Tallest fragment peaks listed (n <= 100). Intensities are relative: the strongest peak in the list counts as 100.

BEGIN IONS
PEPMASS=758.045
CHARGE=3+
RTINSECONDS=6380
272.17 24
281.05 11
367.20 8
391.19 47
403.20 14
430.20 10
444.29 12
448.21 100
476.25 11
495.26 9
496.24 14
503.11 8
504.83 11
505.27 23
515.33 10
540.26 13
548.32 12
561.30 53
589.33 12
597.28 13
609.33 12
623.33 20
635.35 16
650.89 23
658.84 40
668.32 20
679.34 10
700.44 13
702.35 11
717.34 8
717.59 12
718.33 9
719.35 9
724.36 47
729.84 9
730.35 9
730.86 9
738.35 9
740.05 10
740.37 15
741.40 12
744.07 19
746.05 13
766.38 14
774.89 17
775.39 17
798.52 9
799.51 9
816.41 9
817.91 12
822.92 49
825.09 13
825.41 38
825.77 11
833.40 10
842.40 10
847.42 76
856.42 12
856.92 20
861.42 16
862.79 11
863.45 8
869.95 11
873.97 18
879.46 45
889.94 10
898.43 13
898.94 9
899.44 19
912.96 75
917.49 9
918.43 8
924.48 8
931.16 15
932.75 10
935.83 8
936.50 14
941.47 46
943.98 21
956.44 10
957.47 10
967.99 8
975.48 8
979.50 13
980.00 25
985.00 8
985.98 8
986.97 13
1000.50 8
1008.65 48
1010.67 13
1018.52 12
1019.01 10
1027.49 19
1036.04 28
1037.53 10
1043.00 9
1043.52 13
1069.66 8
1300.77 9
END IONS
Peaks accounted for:
391.19 → y3
448.21 → y4
561.30 → y5
724.36 → y6
825.41 → y7
956.44 → y8
1027.49 → y9
842.40 → y16++
898.94 → y17++
476.25 → b5
589.33 → b6
430.20 → y4-H2O
719.35 → y14-NH3++
833.40 → y16-H2O++
889.94 → y17-H2O++
975.48 → y19-NH3++
1019.01 → y20-NH3++
403.20 → int VAMT
899.44 → y17++ iso1
Ranking:
- AFSGLLNDGASIVAMTYLGSER (highly likely)
Molecular formula: C99H158N26O33S | Calculated monoisotopic mass: 2271.1205 Da | Intensity explained: 25% | Bond coverage: 9 of 21 | Precursor neutral mass: 2271.113 Da | Stretches of unproven order: A1-L5, N7-V13, S20-R22

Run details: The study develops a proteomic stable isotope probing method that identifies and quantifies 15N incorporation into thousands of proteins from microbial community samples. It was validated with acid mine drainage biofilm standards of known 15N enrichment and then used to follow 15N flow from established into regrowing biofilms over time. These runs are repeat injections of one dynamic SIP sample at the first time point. Chemoautotrophic acid mine drainage biofilms grown in laboratory bioreactors with (15NH4)2SO4 as nitrogen source; whole-cell protein extract digested and analysed by LC-MS/MS on an LTQ Orbitrap Velos with Orbitrap MS2. Recorded for this sample: organism: acid mine drainage microbial community; material: biofilm; time: time point 0; setting: laboratory bioreactor, 40 °C, aerobic. Cleaved with trypsin. Instrument and fragmentation method: LTQ Orbitrap Velos, CID.